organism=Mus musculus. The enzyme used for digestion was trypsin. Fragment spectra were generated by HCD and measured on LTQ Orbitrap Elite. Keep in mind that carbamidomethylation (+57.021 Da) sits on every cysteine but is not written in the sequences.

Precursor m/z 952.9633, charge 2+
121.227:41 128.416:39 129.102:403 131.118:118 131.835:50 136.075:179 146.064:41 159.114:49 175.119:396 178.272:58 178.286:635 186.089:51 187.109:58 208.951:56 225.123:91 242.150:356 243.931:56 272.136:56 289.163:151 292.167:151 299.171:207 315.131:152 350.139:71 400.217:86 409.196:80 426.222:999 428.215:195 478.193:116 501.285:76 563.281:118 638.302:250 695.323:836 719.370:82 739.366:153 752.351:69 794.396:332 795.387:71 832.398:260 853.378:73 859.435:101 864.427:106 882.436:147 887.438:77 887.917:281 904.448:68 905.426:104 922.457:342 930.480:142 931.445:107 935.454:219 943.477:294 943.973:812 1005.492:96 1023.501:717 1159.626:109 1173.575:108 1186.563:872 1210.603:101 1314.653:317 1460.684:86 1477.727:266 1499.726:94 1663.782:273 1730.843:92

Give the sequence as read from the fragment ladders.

Precursor (2+) at m/z 952.9633: neutral mass 1903.912 Da.

y ladder (C-terminus first), start = water + proton (19.018):
y1 175.119: +156.101 = R
y2 289.163: +114.044 = N
y3 426.222: +137.059 = H
y5 638.302: +212.080 = tentatively D + P, order unknown
y6 695.323: +57.021 = G
y7 794.396: +99.073 = V
y8 922.457: +128.061 = Q
y9 1023.501: +101.044 = T
y10 1186.563: +163.062 = Y
y11 1314.653: +128.090 = K
y12 1477.727: +163.074 = Y
y14 1663.782: +186.055 = tentatively A + D, or E + G, order unknown
Remaining mass between the last y ion and MH+: 241.14 = tentatively L/I + Q, order unknown

b ladder (N-terminus first), start = proton (1.007):
b2 242.150: +241.143 = tentatively L/I + Q, order unknown
b3 299.171: +57.021 = G
b4 428.215: +129.044 = E
b6 719.370: +291.155 = tentatively K + Y, order unknown
b7 882.436: +163.066 = Y
b? 1210.603: +328.167 = residues left unassigned

Sequence with mass gaps: <241.143>GEYKYTQVG<212.080>HNR.

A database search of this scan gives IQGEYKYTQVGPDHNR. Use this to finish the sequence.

IQ weighs 241.143, for the gap of 241.143.
PD weighs 212.080, for the gap of 212.080.
The peptide's calculated mass is 1903.918 Da.

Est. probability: 0.99
Explained peaks: 175.119 (y1); 289.163 (y2); 426.222 (y3); 638.302 (y5); 695.323 (y6); 794.396 (y7); 922.457 (y8); 1023.501 (y9); 1186.563 (y10); 1314.653 (y11); 1477.727 (y12); 739.366 (y12++); 1663.782 (y14); 832.398 (y14++); 242.150 (b2); 299.171 (b3); 428.215 (b4); 719.370 (b6); 882.436 (b7); 1210.603 (b10); 1730.843 (b15); 272.136 (y2-NH3); 409.196 (y3-NH3); 904.448 (y8-H2O); 905.426 (y8-NH3); 1005.492 (y9-H2O); 1460.684 (y12-NH3); 887.917 (y15-NH3++); 225.123 (b2-NH3); 864.427 (b7-H2O); 400.217 (a4); 943.973 (precursor-H2O++); 186.089 (internal QG); 292.167 (internal YK); 315.131 (internal QGE); 478.193 (internal QGEY); 136.075 (Y immonium)